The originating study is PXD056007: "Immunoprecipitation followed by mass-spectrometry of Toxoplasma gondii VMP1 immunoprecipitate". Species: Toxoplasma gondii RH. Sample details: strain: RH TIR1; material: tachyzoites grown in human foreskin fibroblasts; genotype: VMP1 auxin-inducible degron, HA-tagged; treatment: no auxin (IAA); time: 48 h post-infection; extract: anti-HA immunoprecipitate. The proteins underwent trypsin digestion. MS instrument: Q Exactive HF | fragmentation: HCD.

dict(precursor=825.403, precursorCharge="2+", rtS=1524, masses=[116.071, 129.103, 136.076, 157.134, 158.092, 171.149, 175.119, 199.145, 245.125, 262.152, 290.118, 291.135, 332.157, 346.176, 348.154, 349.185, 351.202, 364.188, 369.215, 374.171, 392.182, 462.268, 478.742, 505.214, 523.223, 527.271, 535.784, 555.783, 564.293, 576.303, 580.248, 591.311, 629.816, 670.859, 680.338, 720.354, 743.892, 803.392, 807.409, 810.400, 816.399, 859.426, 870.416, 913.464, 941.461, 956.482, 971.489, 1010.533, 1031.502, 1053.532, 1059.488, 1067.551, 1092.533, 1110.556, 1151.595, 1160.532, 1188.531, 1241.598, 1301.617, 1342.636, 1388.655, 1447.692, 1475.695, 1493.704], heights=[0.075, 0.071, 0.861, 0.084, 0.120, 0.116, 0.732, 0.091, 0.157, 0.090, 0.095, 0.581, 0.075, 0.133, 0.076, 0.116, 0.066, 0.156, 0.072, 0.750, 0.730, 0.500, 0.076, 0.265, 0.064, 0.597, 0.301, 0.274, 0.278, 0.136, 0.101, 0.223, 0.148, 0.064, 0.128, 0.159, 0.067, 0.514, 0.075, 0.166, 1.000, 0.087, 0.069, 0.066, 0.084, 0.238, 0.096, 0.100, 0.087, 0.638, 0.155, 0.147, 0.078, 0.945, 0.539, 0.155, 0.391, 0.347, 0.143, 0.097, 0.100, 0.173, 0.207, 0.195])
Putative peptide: [+27.9949]-VYTMGPPREELSSR (85%)
Molecular formula: C70H112N20O24S
Calculated mass: 1648.7879 Da
Matched intensity: 79%
Cleavages seen: 10 of 13
Order not fixed by the main ion series: V1-Y2, P6-R8
Peak labels:
y1 175.119
y2 262.152
y3 349.185
y4 462.268
y5 591.311
y6 720.354
y9++ 535.784
y10++ 564.293
y11++ 629.816
y12++ 680.338
b2 291.135
b3 392.182
b4 523.223
b5 580.248
b9 1059.488
b10 1188.531
b11 1301.617
b12 1388.655
b13 1475.695
y1-NH3 158.092
y2-NH3 245.125
y3-NH3 332.157
y7-NH3 859.426
y8-NH3 956.482
y8-NH3++ 478.742
y9-NH3 1053.532
y9-NH3++ 527.271
y10-NH3 1110.556
y10-NH3++ 555.783
y11-NH3 1241.598
y12-NH3 1342.636
b3-H2O 374.171
b4-H2O 505.214
a3 364.188
a9 1031.502
a13 1447.692
prec-H2O++ 816.399
int(TMG) 290.118
Imm-Y 136.076